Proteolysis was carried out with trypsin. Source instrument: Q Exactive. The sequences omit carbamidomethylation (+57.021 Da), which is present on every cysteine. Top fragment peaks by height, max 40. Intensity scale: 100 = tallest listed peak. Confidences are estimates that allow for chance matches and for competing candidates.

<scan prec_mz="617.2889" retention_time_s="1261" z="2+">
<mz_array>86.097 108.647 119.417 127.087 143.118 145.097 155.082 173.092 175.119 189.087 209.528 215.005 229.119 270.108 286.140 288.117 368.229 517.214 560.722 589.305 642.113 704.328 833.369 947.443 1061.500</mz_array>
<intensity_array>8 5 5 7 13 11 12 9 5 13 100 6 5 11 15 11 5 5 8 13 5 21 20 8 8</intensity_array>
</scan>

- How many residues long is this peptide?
  Residue count: 11.

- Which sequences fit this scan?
  1. ATDLEDNSNVR (confident)

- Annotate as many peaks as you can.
  y6 (704.328); y7 (833.369); y5 (589.305); b2-18 (155.082); b3-18 (270.108); a2 (145.097); b3 (288.117); b2 (173.092); y9 (1061.500); imm(L/I) (86.097); y1 (175.119)

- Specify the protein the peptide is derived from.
  Integrin beta-like protein A (sibA, Q54KF7), residues 1356 to 1366.

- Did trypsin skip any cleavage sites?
  The peptide contains none.

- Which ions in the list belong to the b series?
  b2 and b3.

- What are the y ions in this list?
  y1, y5, y6, y7 and y9.